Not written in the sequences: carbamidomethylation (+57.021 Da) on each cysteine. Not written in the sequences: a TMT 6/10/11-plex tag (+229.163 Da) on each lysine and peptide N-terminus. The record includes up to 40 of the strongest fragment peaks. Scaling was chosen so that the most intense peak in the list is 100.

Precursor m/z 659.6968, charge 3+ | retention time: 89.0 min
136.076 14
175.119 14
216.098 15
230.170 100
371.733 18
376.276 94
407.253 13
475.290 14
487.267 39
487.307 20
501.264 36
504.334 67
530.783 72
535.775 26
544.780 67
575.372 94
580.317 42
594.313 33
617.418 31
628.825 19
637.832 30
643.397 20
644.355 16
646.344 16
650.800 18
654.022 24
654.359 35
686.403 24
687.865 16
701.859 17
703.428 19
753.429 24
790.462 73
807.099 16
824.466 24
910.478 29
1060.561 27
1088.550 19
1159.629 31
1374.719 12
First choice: MRPGVACSVSQAQK (almost certain, 99%)
PTMs: only the fixed ones | Calculated monoisotopic mass: 1976.0701 Da | Error: -0.8 ppm | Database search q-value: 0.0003 | Species: Homo sapiens | Measured neutral mass: 1976.069 Da
Explained peaks: 216.098 [internal SQ], 230.170 [tag ion], 376.276 [y1], 487.307 [y2-NH3], 501.264 [b7++], 504.334 [y2], 535.775 [b8-H2O++], 544.780 [b8++], 575.372 [y3], 594.313 [b9++], 628.825 [b10-H2O++], 637.832 [b10++], 654.022 [precursor-NH3+++], 654.359 [b4-NH3], 686.403 [y4-NH3], 701.859 [b11++], 703.428 [y4], 753.429 [b5-NH3], 790.462 [y5], 824.466 [b6-NH3], 1060.561 [a8], 1088.550 [b8]

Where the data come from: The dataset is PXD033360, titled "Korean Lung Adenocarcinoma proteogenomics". The sample under study is from Homo sapiens. The sample: material: lung tissue; clinical group: never-smoker lung adenocarcinoma without EGFR or ALK alteration; extract: tryptic peptides, high-pH reversed-phase fraction, global proteome; fraction: 6. Enzyme used for proteolysis: trypsin. Precursors were fragmented using HCD; instrument: Q Exactive.